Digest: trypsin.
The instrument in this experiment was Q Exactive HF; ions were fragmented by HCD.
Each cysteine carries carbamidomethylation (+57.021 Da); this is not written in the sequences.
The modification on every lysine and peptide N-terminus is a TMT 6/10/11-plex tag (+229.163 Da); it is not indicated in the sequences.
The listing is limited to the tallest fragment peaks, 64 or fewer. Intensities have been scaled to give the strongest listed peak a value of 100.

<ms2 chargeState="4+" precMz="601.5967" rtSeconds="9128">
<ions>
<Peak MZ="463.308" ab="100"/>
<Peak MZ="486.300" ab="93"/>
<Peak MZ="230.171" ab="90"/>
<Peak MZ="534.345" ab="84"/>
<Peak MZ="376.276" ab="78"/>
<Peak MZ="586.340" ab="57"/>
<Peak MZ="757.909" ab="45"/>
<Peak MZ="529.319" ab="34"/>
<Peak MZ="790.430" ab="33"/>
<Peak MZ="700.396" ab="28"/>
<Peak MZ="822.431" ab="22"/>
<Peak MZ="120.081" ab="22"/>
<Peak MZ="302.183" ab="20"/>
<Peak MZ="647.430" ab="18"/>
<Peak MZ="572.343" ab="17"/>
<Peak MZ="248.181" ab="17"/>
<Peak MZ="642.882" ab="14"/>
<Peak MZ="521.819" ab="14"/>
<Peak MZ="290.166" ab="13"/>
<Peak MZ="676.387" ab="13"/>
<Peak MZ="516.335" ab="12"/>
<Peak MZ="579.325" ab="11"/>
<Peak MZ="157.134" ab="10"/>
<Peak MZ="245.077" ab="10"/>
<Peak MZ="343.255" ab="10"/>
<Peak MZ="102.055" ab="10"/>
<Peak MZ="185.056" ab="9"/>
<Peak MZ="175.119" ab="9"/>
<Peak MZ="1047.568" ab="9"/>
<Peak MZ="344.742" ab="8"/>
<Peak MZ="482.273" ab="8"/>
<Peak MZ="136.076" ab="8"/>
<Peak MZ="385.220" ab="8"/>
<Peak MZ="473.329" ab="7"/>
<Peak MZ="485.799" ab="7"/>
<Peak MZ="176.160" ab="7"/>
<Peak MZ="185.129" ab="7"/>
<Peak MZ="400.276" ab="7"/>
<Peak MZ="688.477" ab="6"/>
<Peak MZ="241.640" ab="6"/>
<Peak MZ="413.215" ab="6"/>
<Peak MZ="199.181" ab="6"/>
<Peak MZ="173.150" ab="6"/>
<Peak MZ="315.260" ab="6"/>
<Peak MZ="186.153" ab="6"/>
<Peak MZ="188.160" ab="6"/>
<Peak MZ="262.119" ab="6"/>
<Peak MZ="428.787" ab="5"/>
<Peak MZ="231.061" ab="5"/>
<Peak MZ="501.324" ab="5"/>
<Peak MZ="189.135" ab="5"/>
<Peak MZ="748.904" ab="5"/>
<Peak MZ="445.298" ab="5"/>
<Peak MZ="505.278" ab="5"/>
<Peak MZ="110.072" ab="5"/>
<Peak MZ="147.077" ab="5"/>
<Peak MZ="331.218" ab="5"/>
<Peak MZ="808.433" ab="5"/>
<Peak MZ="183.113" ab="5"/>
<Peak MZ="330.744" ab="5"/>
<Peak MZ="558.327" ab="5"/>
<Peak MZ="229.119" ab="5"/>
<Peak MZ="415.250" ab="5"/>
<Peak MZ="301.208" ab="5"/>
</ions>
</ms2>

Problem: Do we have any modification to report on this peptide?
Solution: No, none.

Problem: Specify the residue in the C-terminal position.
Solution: Lysine (K).

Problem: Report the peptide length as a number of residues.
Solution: Peptide length = 16 residues.

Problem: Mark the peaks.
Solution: 102.055 = imm E, 157.134 = internal LA-CO, 185.129 = internal LA, 229.119 = internal LD, 230.171 = tag ion, 231.061 = internal DD, 245.077 = internal DE, 331.218 = b1, 344.742 = b2++, 376.276 = y1, 428.787 = b4++, 445.298 = y2-H2O, 463.308 = y2, 486.300 = b5++, 516.335 = y3-H2O, 521.819 = b6++, 534.345 = y3, 586.340 = b7++, 642.882 = b8++, 647.430 = y4, 688.477 = b2, 700.396 = b9++, 748.904 = b10-H2O++, 757.909 = b10++, 822.431 = b11++

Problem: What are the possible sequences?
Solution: TKPADAELDDELLASK 99%

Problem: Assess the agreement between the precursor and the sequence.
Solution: From the calculated m/z, 601.5951, an error of +2.7 ppm follows.

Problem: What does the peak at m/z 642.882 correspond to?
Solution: It is b8++ at m/z 642.882: the first 8 residues (TKPADAEL), charge 2+.